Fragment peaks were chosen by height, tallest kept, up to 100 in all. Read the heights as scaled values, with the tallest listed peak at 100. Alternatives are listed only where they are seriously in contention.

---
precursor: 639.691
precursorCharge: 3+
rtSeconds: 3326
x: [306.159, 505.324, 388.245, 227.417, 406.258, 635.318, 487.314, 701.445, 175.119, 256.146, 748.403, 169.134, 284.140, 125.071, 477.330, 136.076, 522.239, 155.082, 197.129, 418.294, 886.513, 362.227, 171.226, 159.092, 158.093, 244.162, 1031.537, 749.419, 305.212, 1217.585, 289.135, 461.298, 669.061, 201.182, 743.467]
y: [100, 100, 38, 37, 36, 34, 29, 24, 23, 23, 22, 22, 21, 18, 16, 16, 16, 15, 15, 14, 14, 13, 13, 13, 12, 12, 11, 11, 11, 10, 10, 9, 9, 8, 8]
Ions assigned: 175.119 is y(1)+ | 306.159 is y(2)+ | 522.239 is y(4)+ | 635.318 is y(5)+ | 748.403 is y(6)+ | 1031.537 is y(8)+ | 406.258 is b(1)+ | 505.324 is b(2)+ | 701.445 is b(4)+ | 886.513 is b(7)+ | 158.093 is y(1)-NH3+ | 289.135 is y(2)-NH3+ | 487.314 is b(2)-H2O+ | 477.330 is a(2)+ | 155.082 is internal GP | 169.134 is internal VP-CO | 197.129 is internal VP | 256.146 is internal PW-CO | 284.140 is internal PW | 159.092 is W immonium | 305.212 is tag ion
Possible identities:
* [+304.2054]-TVPVAGGPWLITDMR - near certain
Calculated monoisotopic mass: 1916.0497 Da | Backbone bonds with an ion: 9 of 14 | Residues whose order the peaks leave open: P3-V4, A5-G7, P8-W9, T12-D13

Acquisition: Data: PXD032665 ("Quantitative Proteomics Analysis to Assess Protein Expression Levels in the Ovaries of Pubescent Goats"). Taxon: Capra hircus. Sample conditions: strain: Anhui white goat; material: ovary; itraq mix: prepubertal and pubertal ovaries. Proteins were digested with trypsin. Instrument used: Q Exactive HF.